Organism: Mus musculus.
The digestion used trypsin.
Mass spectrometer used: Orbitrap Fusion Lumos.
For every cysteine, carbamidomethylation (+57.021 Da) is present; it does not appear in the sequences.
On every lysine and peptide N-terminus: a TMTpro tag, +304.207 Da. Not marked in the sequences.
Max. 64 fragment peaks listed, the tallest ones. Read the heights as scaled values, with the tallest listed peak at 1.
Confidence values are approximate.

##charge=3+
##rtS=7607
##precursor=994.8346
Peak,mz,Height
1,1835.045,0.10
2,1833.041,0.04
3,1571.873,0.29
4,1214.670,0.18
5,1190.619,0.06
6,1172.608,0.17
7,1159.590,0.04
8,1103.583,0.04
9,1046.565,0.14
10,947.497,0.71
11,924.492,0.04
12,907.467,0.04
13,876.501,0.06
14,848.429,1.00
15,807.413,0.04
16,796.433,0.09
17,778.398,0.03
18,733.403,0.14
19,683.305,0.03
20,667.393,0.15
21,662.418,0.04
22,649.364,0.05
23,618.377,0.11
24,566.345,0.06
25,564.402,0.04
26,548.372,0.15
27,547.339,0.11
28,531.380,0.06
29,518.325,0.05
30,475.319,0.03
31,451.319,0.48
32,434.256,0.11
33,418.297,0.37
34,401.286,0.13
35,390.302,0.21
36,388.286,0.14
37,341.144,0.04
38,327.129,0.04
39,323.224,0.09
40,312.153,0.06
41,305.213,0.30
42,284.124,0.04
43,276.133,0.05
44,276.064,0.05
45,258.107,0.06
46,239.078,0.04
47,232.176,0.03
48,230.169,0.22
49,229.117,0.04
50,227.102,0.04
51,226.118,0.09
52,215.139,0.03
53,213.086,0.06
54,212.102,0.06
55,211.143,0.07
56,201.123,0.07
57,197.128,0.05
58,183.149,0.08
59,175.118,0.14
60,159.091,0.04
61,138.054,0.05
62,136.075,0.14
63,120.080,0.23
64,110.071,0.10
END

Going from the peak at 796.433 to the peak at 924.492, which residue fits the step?
Spacing 128.059 -> glutamine (Q), residue mass 128.059.

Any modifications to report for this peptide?
The answer is no.

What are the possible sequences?
ELADDVVGSVLDCFSFQETDK - 99%

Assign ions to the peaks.
imm(F) (120.080), int LD-CO (201.123), int LD (229.117), int QE (258.107), int DC (276.064), int FQ (276.133), whole tag (305.213), b1 (434.256), y1 (451.319), b2 (547.339), y2 (566.345), b3 (618.377), y3 (667.393), b4 (733.403), y4 (796.433), b5 (848.429), y5-NH3 (907.467), y5 (924.492), b6 (947.497), b7 (1046.565), b8 (1103.583), b9-H2O (1172.608), b9 (1190.619)